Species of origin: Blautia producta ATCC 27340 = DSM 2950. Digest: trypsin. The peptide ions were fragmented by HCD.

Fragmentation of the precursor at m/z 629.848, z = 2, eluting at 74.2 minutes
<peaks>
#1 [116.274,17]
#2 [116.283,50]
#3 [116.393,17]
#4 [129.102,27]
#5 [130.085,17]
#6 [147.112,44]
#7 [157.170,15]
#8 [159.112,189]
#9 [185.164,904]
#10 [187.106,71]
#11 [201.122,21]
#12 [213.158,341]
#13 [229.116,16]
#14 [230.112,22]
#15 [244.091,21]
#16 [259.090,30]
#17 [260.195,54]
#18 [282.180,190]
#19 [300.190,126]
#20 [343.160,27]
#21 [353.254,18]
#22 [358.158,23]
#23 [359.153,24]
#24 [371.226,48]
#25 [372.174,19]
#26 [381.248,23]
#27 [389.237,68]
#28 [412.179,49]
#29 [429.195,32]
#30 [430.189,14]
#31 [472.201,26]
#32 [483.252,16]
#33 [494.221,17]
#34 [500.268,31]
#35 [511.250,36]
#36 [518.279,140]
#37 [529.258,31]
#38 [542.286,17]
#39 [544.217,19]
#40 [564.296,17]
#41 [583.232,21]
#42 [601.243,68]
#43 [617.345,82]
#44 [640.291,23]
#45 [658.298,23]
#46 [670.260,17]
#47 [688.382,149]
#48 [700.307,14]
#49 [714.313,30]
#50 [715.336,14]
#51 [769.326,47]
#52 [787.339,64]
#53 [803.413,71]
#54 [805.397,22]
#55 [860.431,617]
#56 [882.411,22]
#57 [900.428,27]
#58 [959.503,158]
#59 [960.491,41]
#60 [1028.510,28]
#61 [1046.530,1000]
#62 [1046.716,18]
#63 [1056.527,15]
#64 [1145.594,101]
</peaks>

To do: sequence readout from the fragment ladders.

With m/z 629.848 and charge 2+, the precursor has a neutral mass of 1257.681 Da.

With water plus a proton (19.018) as the starting point, the y ladder from the C-terminus reads:
y1 147.112: +128.094 = K
y2 260.195: +113.083 = L/I
y3 389.237: +129.042 = E
y4 518.279: +129.042 = E
y5 617.345: +99.066 = V
y6 688.382: +71.037 = A
y7 803.413: +115.031 = D
y8 860.431: +57.018 = G
y9 959.503: +99.072 = V
y10 1046.530: +87.027 = S
y11 1145.594: +99.064 = V
From the final y ion to the full peptide (MH+): 113.09 = L/I

Start at 1.007 (a proton) and follow the b series from the N-terminus:
b2 213.158: +212.151 = a gap that could be L/I + V
b3 300.190: +87.032 = S

Peptide matched to the spectrum: IVSVGDAVEEIK, computed mass 1257.682 Da. The mass differences alone cannot distinguish L from I.

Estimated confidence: 99%
Fragment annotation: 129.102 y1-H2O | 130.085 y1-NH3 | 147.112 y1 | 159.112 internal VS-CO | 185.164 a2 | 187.106 internal VS | 201.122 internal VE-CO | 213.158 b2 | 229.116 internal VE | 244.091 internal GDA | 259.090 internal EE | 260.195 y2 | 282.180 b3-H2O | 300.190 b3 | 343.160 internal VGDA | 358.158 internal VEE | 359.153 internal SVGD | 371.226 y3-H2O | 372.174 internal EEI | 381.248 b4-H2O | 389.237 y3 | 429.195 internal AVEE | 500.268 y4-H2O | 518.279 y4 | 564.296 y11-H2O++ | 617.345 y5 | 688.382 y6 | 803.413 y7 | 860.431 y8 | 959.503 y9 | 1028.510 y10-H2O | 1046.530 y10 | 1145.594 y11